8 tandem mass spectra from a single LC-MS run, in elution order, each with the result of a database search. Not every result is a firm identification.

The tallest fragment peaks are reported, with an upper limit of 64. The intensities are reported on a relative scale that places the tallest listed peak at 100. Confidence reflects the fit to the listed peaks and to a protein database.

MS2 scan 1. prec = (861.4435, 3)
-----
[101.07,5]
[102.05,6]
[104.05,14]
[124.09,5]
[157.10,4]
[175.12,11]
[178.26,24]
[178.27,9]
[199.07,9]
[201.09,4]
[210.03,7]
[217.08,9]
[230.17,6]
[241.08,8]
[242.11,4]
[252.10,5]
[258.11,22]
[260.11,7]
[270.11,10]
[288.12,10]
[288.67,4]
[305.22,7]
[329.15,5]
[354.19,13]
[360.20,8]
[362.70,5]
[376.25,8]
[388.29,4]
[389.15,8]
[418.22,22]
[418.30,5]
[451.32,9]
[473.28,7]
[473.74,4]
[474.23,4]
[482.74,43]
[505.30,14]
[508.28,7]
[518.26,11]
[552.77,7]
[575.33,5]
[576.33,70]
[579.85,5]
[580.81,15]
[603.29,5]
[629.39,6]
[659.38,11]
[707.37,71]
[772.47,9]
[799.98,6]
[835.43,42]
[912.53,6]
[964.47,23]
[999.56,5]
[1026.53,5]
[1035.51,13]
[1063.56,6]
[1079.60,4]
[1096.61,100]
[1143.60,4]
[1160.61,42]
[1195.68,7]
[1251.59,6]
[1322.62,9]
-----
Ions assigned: 175.12: y1+ +R; 360.20: y3+ +GQ; 473.28: y4+ +L; 659.38: y6+ +SV; 772.47: y7+ +L; 1063.56: y10+ +SGM[Oxidation]; 1160.61: y11+ +P; 580.81: y11++; 376.25: b1+ +[TMTpro]-A; 505.30: b2+ +E; 576.33: b3+ +A; 707.37: b4+ +M; 835.43: b5+ +Q; 964.47: b6+ +E; 1035.51: b7+ +A; 1251.59: b9+ +SE; 1322.62: b10+ +A; 912.53: y9-CH4SO+; 999.56: y10-CH4SO+; 1096.61: y11-CH4SO+; 1195.68: y12-CH4SO+; 199.07: internal SE-H2O; 201.09: internal EA; 217.08: internal SE; 242.11: internal PSG; 258.11: internal QE; 260.11: internal MQ; 270.11: internal EAS-H2O; 288.12: internal EAS; 329.15: internal QEA; 389.15: internal MQE; 101.07: imm(Q); 102.05: imm(E); 104.05: imm(M); 305.22: intact tag
First choice: [TMTpro]-AEAMQEASEAVPSGM[Oxidation]LSVLGQR at M+1
Estimated confidence: 0.90
Next best: none
Intensity explained: 71%
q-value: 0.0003

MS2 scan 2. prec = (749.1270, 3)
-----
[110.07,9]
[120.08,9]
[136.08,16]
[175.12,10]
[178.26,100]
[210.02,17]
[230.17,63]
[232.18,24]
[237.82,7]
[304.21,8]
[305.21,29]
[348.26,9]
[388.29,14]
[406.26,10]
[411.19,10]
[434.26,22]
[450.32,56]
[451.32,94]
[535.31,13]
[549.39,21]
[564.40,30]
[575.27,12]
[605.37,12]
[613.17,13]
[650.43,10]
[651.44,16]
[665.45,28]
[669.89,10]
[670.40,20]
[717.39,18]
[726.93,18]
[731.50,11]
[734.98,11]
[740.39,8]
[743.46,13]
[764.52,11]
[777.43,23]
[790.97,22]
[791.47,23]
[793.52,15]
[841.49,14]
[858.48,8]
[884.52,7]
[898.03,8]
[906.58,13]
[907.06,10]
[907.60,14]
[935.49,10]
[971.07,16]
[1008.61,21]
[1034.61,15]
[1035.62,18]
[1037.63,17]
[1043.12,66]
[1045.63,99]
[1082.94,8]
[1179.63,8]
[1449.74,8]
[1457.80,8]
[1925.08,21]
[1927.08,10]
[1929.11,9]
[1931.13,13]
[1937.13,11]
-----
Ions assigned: 451.32: y1+ +K[TMTpro]; 564.40: y2+ +L; 665.45: y3+ +T; 793.52: y4+ +Q; 434.26: b1+ +[TMTpro]-E; 535.31: b2+ +T; 777.43: b4+ +LE; 605.37: b5++ +K[TMTpro]; 669.89: b6++ +E; 406.26: a1+; 305.21: intact tag; 670.40: b6++ isotope
First choice: [TMTpro]-ETLEK[TMTpro]ELQTLK[TMTpro] at M+1
Estimated confidence: 0.98
Next best: none
Intensity explained: 24%
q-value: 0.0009

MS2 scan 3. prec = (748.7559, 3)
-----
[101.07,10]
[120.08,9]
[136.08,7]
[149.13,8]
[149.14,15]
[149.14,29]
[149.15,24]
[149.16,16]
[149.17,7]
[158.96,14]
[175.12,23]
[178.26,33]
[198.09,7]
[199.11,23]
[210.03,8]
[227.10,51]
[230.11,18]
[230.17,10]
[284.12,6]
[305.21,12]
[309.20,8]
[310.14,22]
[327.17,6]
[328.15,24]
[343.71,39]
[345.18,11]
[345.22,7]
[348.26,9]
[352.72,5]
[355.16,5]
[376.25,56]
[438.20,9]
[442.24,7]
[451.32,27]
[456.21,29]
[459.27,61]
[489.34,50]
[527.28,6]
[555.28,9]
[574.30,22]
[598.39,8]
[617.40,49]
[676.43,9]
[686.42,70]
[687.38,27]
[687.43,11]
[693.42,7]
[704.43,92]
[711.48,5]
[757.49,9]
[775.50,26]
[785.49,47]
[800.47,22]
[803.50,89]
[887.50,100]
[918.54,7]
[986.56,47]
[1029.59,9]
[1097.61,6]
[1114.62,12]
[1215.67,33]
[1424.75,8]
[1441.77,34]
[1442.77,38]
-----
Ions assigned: 175.12: y1+ +R; 345.22: y3+ +GL; 459.27: y4+ +N; 574.30: y5+ +D; 687.38: y6+ +L; 800.47: y7+ +I; 887.50: y8+ +S; 986.56: y9+ +V; 1114.62: y10+ +Q; 1215.67: y11+ +T; 1441.77: y13+ +PE; 376.25: b1+ +[TMTpro]-A; 489.34: b2+ +L; 617.40: b3+ +Q; 704.43: b4+ +S; 803.50: b5+ +V; 1029.59: b7+ +PE; 442.24: y4-NH3+; 1097.61: y10-NH3+; 1424.75: y13-NH3+; 686.42: b4-H2O+; 785.49: b5-H2O+; 348.26: a1+; 676.43: a4+; 775.50: a5+; 199.11: internal PE-CO; 227.10: internal PE; 230.11: internal TQ; 310.14: internal PET-H2O; 328.15: internal PET; 456.21: internal PETQ; 555.28: internal PETQV; 101.07: imm(Q); 305.21: intact tag; 1442.77: y13+ isotope
First choice: [TMTpro]-ALQSVPETQVSILDNGLR
Estimated confidence: 0.99
Next best: none
Mass error: +0.6 ppm
Intensity explained: 76%
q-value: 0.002
Specificity: one end was not made by the enzyme

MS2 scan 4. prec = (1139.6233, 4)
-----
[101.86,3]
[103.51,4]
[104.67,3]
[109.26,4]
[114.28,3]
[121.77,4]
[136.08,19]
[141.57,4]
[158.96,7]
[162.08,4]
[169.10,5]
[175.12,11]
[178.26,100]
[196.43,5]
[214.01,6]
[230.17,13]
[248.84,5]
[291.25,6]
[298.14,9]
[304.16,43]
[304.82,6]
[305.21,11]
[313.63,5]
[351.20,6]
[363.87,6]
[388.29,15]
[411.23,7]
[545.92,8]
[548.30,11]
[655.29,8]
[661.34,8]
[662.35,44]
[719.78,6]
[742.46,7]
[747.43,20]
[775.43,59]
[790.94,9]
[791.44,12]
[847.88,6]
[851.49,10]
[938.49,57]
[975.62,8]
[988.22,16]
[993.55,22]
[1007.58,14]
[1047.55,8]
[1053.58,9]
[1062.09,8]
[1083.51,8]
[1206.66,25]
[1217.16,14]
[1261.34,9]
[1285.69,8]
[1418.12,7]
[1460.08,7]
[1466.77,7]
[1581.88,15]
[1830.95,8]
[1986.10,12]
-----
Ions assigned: 175.12: y1+ +R; 304.16: y2+ +E; 851.49: y4+ +K[TMTpro]D; 1007.58: y6+ +GV; 1986.10: y15+; 993.55: y15++; 1062.09: y16++ +H; 988.22: y20+++; 548.30: b3+ +[TMTpro]-GGE; 662.35: b4+ +N; 775.43: b5+ +I; 938.49: b6+ +Y; 1053.58: y16-NH3++; 747.43: a5+; 169.10: internal PA; 298.14: internal PAE; 411.23: internal PAEL; 655.29: internal PAELED; 136.08: imm(Y); 305.21: intact tag
First choice: [TMTpro]-GGENIYPAELEDFFLK[TMTpro]HPQVQEAQVVGVK[TMTpro]DER at M+1
Estimated confidence: 0.90
Next best: none
Intensity explained: 50%
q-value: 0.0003

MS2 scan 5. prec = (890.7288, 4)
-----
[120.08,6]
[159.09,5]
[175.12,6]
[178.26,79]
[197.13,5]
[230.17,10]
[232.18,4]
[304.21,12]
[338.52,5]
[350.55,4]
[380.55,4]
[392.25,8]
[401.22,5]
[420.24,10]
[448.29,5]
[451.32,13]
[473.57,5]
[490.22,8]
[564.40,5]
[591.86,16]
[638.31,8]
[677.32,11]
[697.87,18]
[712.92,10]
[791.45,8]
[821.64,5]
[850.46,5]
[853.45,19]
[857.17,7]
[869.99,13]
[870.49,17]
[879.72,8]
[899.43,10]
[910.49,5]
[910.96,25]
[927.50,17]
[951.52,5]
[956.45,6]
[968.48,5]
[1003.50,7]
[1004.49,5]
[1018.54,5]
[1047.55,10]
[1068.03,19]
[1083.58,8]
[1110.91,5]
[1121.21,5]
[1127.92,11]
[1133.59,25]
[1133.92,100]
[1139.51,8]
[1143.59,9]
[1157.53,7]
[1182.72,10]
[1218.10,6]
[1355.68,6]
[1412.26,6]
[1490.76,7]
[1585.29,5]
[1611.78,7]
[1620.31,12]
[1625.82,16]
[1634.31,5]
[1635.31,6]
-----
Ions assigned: 175.12: y1+ +R; 304.21: y2++ +K[TMTpro]; 1182.72: y7+; 591.86: y7++; 712.92: y9++ +IE; 869.99: y13++; 927.50: y14++ +D; 420.24: b1+ +[TMTpro]-D; 638.31: b3+ +SM; 850.46: b5+ +VL; 951.52: b6+ +T; 697.87: b9++ +WTR; 853.45: b12++ +PVD; 910.96: b13++ +D; 1003.50: b16++ +GGA; 1068.03: b17++ +E; 1355.68: b22++; 392.25: a1+; 401.22: internal LTW; 159.09: imm(W); 870.49: y13++ isotope
First choice: [TMTpro]-DSMVLTWTRPVDDGGAEIEGYILEK[TMTpro]R at M+1
Estimated confidence: 0.99
Next best: none
Intensity explained: 33%
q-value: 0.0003

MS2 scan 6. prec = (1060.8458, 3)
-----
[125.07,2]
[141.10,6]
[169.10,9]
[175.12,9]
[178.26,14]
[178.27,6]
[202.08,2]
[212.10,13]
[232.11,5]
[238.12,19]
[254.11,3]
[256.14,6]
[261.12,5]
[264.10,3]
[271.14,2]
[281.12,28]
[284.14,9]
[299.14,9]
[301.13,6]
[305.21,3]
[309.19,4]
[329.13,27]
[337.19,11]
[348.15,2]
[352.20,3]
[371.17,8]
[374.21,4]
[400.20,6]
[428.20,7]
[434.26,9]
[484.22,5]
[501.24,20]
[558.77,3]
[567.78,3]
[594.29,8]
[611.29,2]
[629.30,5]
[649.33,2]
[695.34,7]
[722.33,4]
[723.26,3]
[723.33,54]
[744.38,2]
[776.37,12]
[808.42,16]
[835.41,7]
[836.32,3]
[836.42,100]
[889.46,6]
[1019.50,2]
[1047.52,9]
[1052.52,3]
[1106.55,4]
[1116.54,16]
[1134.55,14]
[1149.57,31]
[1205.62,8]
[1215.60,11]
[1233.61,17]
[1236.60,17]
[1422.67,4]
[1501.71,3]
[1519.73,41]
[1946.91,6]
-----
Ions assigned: 175.12: y1+ +R; 501.24: y4+ +PND; 629.30: y5+ +Q; 776.37: y6+ +F; 889.46: y7+ +L; 1052.52: y8+ +Y; 1149.57: y9+ +P; 1236.60: y10+ +S; 1422.67: y11+ +W; 1519.73: y12+ +P; 1946.91: y16+; 434.26: b1+ +[TMTpro]-E; 594.29: b2+ +C[Carbamidomethyl]; 723.33: b3+ +E; 836.42: b4+ +L; 1047.52: b6+ +PN; 1134.55: b7+ +S; 1233.61: b8+ +V; 484.22: y4-NH3+; 611.29: y5-H2O+; 1501.71: y12-H2O+; 1116.54: b7-H2O+; 1215.60: b8-H2O+; 695.34: a3+; 808.42: a4+; 1106.55: a7+; 1205.62: a8+; 141.10: internal PA-CO; 169.10: internal PA; 202.08: internal NS; 212.10: internal PN; 256.14: internal PW-CO; 261.12: internal PY; 281.12: internal PNS-H2O; 284.14: internal PW; 299.14: internal PNS; 329.13: internal PAC[Carbamidomethyl]; 348.15: internal SPY; 371.17: internal PWS; 374.21: internal PYL; 428.20: internal VPAC[Carbamidomethyl]; 649.33: internal PYLFQ; 744.38: internal PWSPYL; 305.21: intact tag
First choice: [TMTpro]-EC[Carbamidomethyl]ELPNSVPAC[Carbamidomethyl]VPWSPYLFQPNDR at M+1
Estimated confidence: 0.99
Next best: none
Intensity explained: 84%
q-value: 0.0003

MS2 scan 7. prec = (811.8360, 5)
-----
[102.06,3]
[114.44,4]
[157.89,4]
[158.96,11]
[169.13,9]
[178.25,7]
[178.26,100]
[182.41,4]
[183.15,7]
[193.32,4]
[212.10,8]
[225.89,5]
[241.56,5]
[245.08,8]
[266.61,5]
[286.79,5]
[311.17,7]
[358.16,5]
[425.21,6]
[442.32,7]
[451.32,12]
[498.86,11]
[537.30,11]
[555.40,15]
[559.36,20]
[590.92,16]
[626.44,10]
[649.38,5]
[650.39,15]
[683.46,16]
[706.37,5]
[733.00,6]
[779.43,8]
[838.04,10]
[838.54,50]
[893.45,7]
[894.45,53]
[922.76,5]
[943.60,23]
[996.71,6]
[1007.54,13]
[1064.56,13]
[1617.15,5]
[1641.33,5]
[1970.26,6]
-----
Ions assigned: 451.32: y1+ +K[TMTpro]; 442.32: y2++ +K[TMTpro]; 996.71: y3+ +L; 498.86: y3++; 555.40: y4++ +I; 590.92: y5++ +A; 626.44: y6++ +A; 683.46: y7++ +N; 733.00: y8++ +V; 838.54: y10++ +PN; 559.36: y10+++; 943.60: y12++ +PL; 537.30: b2+ +[TMTpro]-TM; 650.39: b3+ +L; 779.43: b4+ +E; 894.45: b5+ +D; 1007.54: b6+ +L; 1064.56: b7+ +G; 212.10: internal PN; 245.08: internal ED; 311.17: internal PNV; 358.16: internal LED; 425.21: internal PNVN; 102.06: imm(E)
First choice: [TMTpro]-TMLEDLGM[Oxidation]DNEGDDDPVPLPNVNAAILK[TMTpro]K[TMTpro] at M+2
Estimated confidence: 0.80
Next best: [TMTpro]-TMLEDLGMDNEGDDDP[Oxidation]VPLPNVNAAILK[TMTpro]K[TMTpro] at M+2, 0.10
The site of the modification is ambiguous.

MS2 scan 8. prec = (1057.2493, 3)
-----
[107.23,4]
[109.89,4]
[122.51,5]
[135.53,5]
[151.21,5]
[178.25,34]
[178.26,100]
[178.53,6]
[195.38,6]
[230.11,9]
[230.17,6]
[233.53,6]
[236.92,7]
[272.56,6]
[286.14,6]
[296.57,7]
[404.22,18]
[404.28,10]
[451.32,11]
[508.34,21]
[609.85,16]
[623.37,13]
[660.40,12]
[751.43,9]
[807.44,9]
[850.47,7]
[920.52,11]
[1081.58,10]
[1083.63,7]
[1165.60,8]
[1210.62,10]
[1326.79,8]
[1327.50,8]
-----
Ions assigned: 451.32: y1+ +K[TMTpro]; 508.34: y2+ +G; 623.37: y3+ +D; 751.43: y4+ +Q; 1081.58: y7+ +TTQ; 1210.62: y8+ +E; 404.28: b1+ +[TMTpro]-V; 660.40: b3+ +QQ; 807.44: b4+ +M[Oxidation]; 920.52: b5+ +I; 286.14: internal IDG
First choice: [TMTpro]-VQQM[Oxidation]IGQIDGLITQLETTQQDGK[TMTpro] at M+1
Estimated confidence: 0.90
Next best: none
Intensity explained: 30%
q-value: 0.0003

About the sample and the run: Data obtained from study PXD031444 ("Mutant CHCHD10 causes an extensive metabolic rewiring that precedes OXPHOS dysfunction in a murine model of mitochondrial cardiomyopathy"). Organism of origin: Mus musculus. The peptides result from digestion with trypsin. MS/MS on Orbitrap Fusion Lumos, fragmentation by HCD.